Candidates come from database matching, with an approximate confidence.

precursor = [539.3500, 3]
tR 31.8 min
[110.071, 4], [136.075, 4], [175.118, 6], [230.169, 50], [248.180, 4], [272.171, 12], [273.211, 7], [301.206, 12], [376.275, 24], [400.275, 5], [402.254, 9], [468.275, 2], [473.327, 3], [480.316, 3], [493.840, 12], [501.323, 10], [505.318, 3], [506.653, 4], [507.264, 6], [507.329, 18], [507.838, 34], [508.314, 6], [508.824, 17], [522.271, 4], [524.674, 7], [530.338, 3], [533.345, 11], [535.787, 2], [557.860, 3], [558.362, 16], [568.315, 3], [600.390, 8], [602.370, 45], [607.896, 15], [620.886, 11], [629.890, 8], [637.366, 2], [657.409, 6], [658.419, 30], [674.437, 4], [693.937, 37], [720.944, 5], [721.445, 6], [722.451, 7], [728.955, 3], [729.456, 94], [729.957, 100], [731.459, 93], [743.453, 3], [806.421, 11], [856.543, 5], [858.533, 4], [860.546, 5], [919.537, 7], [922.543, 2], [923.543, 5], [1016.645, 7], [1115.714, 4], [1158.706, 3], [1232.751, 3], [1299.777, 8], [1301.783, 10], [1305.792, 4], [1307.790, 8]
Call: [+229.1629]-ATVVGK[+229.1629]PEK[+229.1629], probability 0.99
PTMs: a TMT 6/10/11-plex tag on the N-terminus, a TMT 6/10/11-plex tag on K6 and a TMT 6/10/11-plex tag on K9
Calculated monoisotopic mass: 1615.0277 Da
Precursor mass error: +0.3 ppm
Intensity explained: 38%
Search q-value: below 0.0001
Measured neutral mass: 1615.028 Da
Interpreted peaks: 376.28 (y1 +K[+229.1629]), 505.32 (y2 +E), 602.37 (y3 +P), 480.32 (y4 2+ +K[+229.1629]), 1016.65 (y5 +G), 508.82 (y5 2+), 1115.71 (y6 +V), 558.36 (y6 2+), 607.90 (y7 2+ +V), 658.42 (y8 2+ +T), 301.21 (b1 +[+229.1629]-A), 402.25 (b2 +T), 501.32 (b3 +V), 600.39 (b4 +V), 657.41 (b5 +G), 507.84 (b6 2+ +K[+229.1629]), 620.89 (b8 2+ +PE), 273.21 (a1), 473.33 (a3), 533.35 (precursor-H2O 3+), 230.17 (whole tag)

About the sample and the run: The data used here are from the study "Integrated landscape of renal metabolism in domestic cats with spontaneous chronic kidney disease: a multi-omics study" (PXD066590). Species: Felis catus. Experimental condition: material: kidney cortex. Peptides were produced with trypsin as the protease. Recorded on Orbitrap Fusion Lumos.